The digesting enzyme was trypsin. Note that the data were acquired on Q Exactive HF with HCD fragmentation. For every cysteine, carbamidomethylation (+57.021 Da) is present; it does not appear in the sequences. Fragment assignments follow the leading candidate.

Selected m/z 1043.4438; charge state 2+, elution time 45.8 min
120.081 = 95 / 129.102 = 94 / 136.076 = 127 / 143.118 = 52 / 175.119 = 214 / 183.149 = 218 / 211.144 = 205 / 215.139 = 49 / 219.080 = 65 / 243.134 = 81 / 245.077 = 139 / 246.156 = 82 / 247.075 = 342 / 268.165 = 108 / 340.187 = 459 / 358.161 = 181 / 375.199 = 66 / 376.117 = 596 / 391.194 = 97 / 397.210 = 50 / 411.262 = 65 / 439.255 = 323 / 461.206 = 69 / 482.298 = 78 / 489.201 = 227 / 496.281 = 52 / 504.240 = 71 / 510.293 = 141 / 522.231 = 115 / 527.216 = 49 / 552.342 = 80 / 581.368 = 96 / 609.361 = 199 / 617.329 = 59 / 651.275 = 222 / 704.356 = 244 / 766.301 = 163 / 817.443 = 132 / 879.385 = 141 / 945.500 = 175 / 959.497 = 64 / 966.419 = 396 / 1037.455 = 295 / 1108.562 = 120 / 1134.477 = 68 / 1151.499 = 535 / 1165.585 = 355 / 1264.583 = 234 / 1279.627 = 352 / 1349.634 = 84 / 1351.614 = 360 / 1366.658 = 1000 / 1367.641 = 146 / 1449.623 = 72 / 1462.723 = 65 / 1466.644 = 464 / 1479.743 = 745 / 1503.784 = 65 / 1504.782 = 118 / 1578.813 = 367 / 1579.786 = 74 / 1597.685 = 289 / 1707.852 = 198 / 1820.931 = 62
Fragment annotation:
* 175.119 = y1 +R
* 391.194 = y3 +SE
* 522.231 = y4 +M
* 651.275 = y5 +E
* 766.301 = y6 +D
* 879.385 = y7 +L
* 966.419 = y8 +S
* 1037.455 = y9 +A
* 1151.499 = y10 +N
* 1264.583 = y11 +L
* 1351.614 = y12 +S
* 1466.644 = y13 +D
* 1597.685 = y14 +M
* 247.075 = b2 +MD
* 376.117 = b3 +E
* 489.201 = b4 +L
* 1134.477 = y10-NH3
* 1449.623 = y13-NH3
* 219.080 = a2
* 461.206 = a4
* 358.161 = internal-DEL
Suggested sequence: MDELMDSLNASLDEMSER [near certain]
Modified residues: none | Molecular formula: C82H136N22O35S3 | Precursor mass error: +1.4 ppm | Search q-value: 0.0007